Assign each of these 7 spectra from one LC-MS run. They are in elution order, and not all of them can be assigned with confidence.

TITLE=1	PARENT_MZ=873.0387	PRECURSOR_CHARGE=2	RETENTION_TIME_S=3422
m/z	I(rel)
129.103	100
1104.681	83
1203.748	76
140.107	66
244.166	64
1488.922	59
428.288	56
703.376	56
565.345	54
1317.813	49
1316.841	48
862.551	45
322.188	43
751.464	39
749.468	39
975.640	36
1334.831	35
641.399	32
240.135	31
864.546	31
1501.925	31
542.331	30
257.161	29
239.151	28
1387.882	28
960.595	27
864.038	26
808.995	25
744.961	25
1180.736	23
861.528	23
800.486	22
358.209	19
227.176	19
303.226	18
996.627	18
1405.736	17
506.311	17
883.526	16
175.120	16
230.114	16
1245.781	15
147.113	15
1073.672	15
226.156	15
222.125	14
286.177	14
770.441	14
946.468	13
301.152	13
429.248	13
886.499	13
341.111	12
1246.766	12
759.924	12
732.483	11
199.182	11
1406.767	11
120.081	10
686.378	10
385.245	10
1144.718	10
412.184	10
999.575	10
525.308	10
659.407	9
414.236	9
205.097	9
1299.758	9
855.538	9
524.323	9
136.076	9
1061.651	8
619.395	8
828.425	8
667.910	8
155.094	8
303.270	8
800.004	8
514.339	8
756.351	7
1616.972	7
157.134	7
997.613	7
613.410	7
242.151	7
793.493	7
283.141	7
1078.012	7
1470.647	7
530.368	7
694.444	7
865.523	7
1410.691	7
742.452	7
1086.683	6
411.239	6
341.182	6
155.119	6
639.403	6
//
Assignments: 147.113 -> y(1), 244.166 -> y(2), 428.288 -> y(3), 565.345 -> y(4), 749.468 -> y(5), 862.551 -> y(6), 975.640 -> y(7), 1104.681 -> y(8), 1203.748 -> y(9), 1316.841 -> y(10), 1387.882 -> y(11), 694.444 -> y(11)++, 1488.922 -> y(12), 744.961 -> y(12)++, 1616.972 -> y(13), 808.995 -> y(13)++, 257.161 -> b(2), 358.209 -> b(3), 429.248 -> b(4), 542.331 -> b(5), 641.399 -> b(6), 770.441 -> b(7), 883.526 -> b(8), 996.627 -> b(9), 1180.736 -> b(10), 1317.813 -> b(11), 659.407 -> b(11)++, 1501.925 -> b(12), 751.464 -> b(12)++, 129.103 -> y(1)-H2O, 226.156 -> y(2)-H2O, 1086.683 -> y(8)-H2O, 800.486 -> y(13)-NH3++, 239.151 -> b(2)-H2O, 240.135 -> b(2)-NH3, 341.182 -> b(3)-NH3, 411.239 -> b(4)-H2O, 524.323 -> b(5)-H2O, 525.308 -> b(5)-NH3, 865.523 -> b(8)-H2O, 742.452 -> b(12)-H2O++, 514.339 -> a(5), 855.538 -> a(8), 864.038 -> precursor-H2O++, 199.182 -> int(LL-CO), 227.176 -> int(LL), 230.114 -> int(QT), 283.141 -> int(QTA-H2O), 286.177 -> int(TAL), 301.152 -> int(QTA), 322.188 -> int(K(prop)H), 385.245 -> int(TALV), 414.236 -> int(QTAL), 506.311 -> int(K(prop)HK(prop)), 619.395 -> int(LK(prop)HK(prop)), 864.546 -> precursor-H2O++ M+1
Leading candidate: KQTALVELLK(prop)HK(prop)PK
Confidence: 90%

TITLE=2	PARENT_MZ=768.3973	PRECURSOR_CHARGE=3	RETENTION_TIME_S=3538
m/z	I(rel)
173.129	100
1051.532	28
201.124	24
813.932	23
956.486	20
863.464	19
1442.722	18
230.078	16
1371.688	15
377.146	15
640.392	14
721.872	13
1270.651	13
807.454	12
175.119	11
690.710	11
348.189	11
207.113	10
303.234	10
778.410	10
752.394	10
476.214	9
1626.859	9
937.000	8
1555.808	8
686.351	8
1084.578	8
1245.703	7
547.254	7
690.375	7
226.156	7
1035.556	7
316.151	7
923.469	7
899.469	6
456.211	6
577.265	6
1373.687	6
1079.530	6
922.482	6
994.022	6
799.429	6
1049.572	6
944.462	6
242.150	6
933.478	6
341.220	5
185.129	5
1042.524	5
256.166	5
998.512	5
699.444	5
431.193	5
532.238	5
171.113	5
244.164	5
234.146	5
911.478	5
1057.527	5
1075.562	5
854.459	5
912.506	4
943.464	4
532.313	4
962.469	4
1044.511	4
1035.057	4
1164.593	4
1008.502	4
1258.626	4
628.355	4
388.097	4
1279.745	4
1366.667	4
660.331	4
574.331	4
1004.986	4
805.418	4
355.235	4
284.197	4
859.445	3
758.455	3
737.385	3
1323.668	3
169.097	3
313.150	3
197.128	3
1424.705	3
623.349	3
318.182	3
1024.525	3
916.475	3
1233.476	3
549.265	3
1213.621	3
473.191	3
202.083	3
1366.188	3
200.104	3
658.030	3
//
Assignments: 234.146 -> y(2), 348.189 -> y(3), 532.313 -> y(4), 752.394 -> y(6), 899.469 -> y(7), 956.486 -> y(8), 1084.578 -> y(9), 1213.621 -> y(10), 1270.651 -> y(11), 1371.688 -> y(12), 686.351 -> y(12)++, 1442.722 -> y(13), 721.872 -> y(13)++, 1555.808 -> y(14), 778.410 -> y(14)++, 1626.859 -> y(15), 813.932 -> y(15)++, 863.464 -> y(16)++, 937.000 -> y(17)++, 994.022 -> y(18)++, 1051.532 -> y(19)++, 201.124 -> b(2), 316.151 -> b(3), 577.265 -> b(5), 1424.705 -> y(13)-H2O, 805.418 -> y(15)-NH3++, 854.459 -> y(16)-H2O++, 1042.524 -> y(19)-H2O++, 173.129 -> a(2), 549.265 -> a(5), 171.113 -> int(VA), 185.129 -> int(AL), 202.083 -> int(NS), 230.078 -> int(DN), 256.166 -> int(ALA), 284.197 -> int(VAL), 318.182 -> int(FVA), 355.235 -> int(VALA), 377.146 -> int(DNF), 476.214 -> int(VDNF)
Leading candidate: TVDNFVALATGEKGFGYK(prop)NSK picked at isotope +1
Confidence: 90%

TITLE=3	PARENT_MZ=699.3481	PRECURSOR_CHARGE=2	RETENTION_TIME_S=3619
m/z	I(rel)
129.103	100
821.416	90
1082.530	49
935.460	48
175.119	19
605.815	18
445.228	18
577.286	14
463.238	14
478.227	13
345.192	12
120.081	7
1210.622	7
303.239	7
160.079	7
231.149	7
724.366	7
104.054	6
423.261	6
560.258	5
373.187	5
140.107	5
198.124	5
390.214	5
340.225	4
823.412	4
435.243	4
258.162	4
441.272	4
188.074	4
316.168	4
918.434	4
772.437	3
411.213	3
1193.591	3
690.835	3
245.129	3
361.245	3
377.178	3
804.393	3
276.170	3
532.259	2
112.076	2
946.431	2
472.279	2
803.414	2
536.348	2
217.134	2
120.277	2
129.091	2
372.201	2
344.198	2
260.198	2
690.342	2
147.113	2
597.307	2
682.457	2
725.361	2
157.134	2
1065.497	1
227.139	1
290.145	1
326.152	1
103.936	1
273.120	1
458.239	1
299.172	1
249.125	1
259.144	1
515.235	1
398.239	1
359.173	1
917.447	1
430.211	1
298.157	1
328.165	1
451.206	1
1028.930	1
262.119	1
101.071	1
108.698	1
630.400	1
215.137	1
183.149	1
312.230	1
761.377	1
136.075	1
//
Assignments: no assignments
Leading candidate: no confident match

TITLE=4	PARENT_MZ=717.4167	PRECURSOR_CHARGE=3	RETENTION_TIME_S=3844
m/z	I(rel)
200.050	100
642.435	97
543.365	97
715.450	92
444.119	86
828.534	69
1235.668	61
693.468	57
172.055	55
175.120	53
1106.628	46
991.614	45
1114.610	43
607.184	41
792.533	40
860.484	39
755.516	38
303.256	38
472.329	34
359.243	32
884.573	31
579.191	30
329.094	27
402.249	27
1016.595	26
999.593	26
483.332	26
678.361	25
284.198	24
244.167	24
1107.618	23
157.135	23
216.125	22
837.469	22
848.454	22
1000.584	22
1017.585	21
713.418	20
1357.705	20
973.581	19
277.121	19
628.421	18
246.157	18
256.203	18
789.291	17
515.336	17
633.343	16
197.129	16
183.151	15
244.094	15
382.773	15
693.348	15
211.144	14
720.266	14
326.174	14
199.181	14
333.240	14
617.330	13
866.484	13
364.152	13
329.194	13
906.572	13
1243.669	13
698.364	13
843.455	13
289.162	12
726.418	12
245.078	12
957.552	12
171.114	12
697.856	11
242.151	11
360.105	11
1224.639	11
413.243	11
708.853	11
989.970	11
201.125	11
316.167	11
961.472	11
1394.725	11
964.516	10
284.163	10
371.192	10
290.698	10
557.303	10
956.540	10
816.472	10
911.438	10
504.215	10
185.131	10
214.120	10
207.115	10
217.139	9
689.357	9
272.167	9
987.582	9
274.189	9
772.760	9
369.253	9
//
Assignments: 175.120 -> y(1), 246.157 -> y(2), 359.243 -> y(3), 472.329 -> y(4), 543.365 -> y(5), 642.435 -> y(6), 755.516 -> y(7), 884.573 -> y(8), 999.593 -> y(9), 1114.610 -> y(10), 1243.669 -> y(11), 1357.705 -> y(12), 242.151 -> b(2), 483.332 -> b(4), 290.698 -> b(5)++, 693.468 -> b(6), 792.533 -> b(7), 906.572 -> b(8), 633.343 -> b(11)++, 1394.725 -> b(12), 697.856 -> b(12)++, 689.357 -> b(12)-NH3++, 157.135 -> a(1), 284.198 -> int(LVA), 360.105 -> int(EDD), 369.253 -> int(AIIA), 413.243 -> int(ELVA), 698.364 -> b(12)++ M+1
Leading candidate: K(prop)GKLPIVNEDDELVAIIAR picked at isotope +1
Confidence: 50%
Also possible: (prop)-KGKLPIVNEDDELVAIIAR picked at isotope +1 (prob. 20%); another sequence or form (prob. 30%)
These differ only in where the modification sits.

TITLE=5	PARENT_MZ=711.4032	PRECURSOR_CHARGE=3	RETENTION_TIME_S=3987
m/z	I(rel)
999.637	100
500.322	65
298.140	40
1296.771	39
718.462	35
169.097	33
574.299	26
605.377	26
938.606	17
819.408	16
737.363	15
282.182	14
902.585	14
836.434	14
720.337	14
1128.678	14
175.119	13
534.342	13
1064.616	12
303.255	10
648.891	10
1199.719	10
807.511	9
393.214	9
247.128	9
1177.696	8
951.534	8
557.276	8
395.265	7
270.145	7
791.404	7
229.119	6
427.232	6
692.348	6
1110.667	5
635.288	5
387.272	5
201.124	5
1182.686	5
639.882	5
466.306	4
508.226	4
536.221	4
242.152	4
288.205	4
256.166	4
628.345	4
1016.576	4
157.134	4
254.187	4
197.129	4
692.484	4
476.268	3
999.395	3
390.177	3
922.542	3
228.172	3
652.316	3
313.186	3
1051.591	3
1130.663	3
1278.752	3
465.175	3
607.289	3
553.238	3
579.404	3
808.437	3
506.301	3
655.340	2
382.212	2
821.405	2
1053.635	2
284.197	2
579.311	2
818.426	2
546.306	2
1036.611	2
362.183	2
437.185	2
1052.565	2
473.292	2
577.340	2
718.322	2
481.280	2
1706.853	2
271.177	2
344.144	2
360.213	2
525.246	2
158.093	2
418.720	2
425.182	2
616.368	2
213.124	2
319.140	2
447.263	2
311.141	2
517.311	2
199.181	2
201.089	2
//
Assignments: 175.119 -> y(1), 288.205 -> y(2), 387.272 -> y(3), 534.342 -> y(4), 605.377 -> y(5), 718.462 -> y(6), 902.585 -> y(7), 999.637 -> y(8), 500.322 -> y(8)++, 1128.678 -> y(9), 1199.719 -> y(10), 1296.771 -> y(11), 648.891 -> y(11)++, 256.166 -> b(2), 313.186 -> b(3), 427.232 -> b(4), 574.299 -> b(5), 737.363 -> b(6), 836.434 -> b(7), 418.720 -> b(7)++, 158.093 -> y(1)-NH3, 271.177 -> y(2)-NH3, 517.311 -> y(4)-NH3, 1110.667 -> y(9)-H2O, 1182.686 -> y(10)-NH3, 1278.752 -> y(11)-H2O, 639.882 -> y(11)-H2O++, 557.276 -> b(5)-NH3, 720.337 -> b(6)-NH3, 818.426 -> b(7)-H2O, 819.408 -> b(7)-NH3, 157.134 -> a(1), 228.172 -> a(2), 546.306 -> a(5), 808.437 -> a(7), 169.097 -> int(PA), 197.129 -> int(VP), 201.089 -> int(AE), 254.187 -> int(PK(prop)-CO), 282.182 -> int(PK(prop)), 298.140 -> int(PAE), 311.141 -> int(FY), 319.140 -> int(GNF), 390.177 -> int(AGNF), 395.265 -> int(PK(prop)L), 425.182 -> int(NFY), 466.306 -> int(PK(prop)LA), 579.311 -> int(PAEPK(prop))
Leading candidate: K(prop)AGNFYVPAEPK(prop)LAFVIR
Confidence: 65%
Also possible: (prop)-KAGNFYVPAEPK(prop)LAFVIR (prob. 25%)
These differ only in where the modification sits.

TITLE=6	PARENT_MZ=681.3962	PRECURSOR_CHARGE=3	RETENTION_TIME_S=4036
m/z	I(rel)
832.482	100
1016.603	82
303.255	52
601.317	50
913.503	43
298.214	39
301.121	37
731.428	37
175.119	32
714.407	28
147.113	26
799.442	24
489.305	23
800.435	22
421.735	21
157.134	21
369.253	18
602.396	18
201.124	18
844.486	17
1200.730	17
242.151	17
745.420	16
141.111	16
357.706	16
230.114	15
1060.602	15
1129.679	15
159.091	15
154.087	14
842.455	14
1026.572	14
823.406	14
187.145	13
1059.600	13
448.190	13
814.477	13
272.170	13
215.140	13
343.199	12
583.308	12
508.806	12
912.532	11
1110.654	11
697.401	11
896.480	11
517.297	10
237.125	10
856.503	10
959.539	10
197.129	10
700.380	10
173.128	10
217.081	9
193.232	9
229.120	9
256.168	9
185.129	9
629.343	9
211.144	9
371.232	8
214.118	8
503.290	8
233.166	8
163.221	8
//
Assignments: 147.113 -> y(1), 489.305 -> y(4), 602.396 -> y(5), 731.428 -> y(6), 832.482 -> y(7), 1016.603 -> y(8), 508.806 -> y(8)++, 1129.679 -> y(9), 1200.730 -> y(10), 298.214 -> b(2), 601.317 -> b(5), 714.407 -> b(6), 357.706 -> b(6)++, 842.455 -> b(7), 421.735 -> b(7)++, 913.503 -> b(8), 1026.572 -> b(9), 371.232 -> y(3)-NH3, 814.477 -> y(7)-H2O, 583.308 -> b(5)-H2O, 896.480 -> b(8)-NH3, 157.134 -> int(AI-CO), 185.129 -> int(AI), 187.145 -> int(LT-CO), 197.129 -> int(LT-H2O), 215.140 -> int(LT), 217.081 -> int(SE), 230.114 -> int(TQ), 242.151 -> int(LQ), 343.199 -> int(LTQ), 369.253 -> int(AIK(prop))
Leading candidate: LK(prop)SSELQAIK(prop)TELTQIK
Confidence: 75%
Also possible: another sequence or form (prob. 25%)

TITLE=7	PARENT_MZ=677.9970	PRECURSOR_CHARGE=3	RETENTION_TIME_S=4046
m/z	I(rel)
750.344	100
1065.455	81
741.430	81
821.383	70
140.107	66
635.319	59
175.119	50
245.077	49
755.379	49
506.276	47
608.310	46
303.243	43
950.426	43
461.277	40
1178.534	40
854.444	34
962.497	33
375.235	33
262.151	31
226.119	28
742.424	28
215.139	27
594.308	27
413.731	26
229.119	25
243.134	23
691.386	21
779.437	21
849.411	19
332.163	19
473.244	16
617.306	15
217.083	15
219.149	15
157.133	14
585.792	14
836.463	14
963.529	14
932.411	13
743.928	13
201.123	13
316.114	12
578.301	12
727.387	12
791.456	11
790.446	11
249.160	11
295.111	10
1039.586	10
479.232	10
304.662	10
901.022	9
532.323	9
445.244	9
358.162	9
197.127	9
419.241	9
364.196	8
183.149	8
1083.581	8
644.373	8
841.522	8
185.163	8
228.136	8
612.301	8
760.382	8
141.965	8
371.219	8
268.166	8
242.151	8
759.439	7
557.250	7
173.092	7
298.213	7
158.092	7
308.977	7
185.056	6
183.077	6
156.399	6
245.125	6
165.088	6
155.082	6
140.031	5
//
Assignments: 175.119 -> y(1), 262.151 -> y(2), 375.235 -> y(3), 506.276 -> y(4), 635.319 -> y(5), 750.344 -> y(6), 821.383 -> y(7), 950.426 -> y(8), 1065.455 -> y(9), 1178.534 -> y(10), 461.277 -> b(3), 608.310 -> b(4), 304.662 -> b(4)++, 755.379 -> b(5), 854.444 -> b(6), 158.092 -> y(1)-NH3, 245.125 -> y(2)-NH3, 617.306 -> y(5)-H2O, 932.411 -> y(8)-H2O, 691.386 -> b(5)-CH4SO, 790.446 -> b(6)-CH4SO, 249.160 -> a(2), 727.387 -> a(5), 201.123 -> int(LS), 217.083 -> int(DE-CO), 229.119 -> int(LD), 245.077 -> int(DE), 295.111 -> int(M(ox)F), 298.213 -> int(IK(prop)), 316.114 -> int(DEA), 332.163 -> int(K(prop)M(ox)), 358.162 -> int(LDE), 479.232 -> int(K(prop)M(ox)F), 578.301 -> int(K(prop)M(ox)FV), 791.456 -> b(6)-CH4SO M+1
Leading candidate: YIK(prop)M(ox)FVLDEADEMLSR
Confidence: 90%

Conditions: Sample from Homo sapiens. Sample conditions: strain: U2OS; material: cells (histone gel bands from total extract). Peptides were generated by digestion with trypsin. Tandem mass spectra were obtained on Q Exactive HF by means of HCD fragmentation.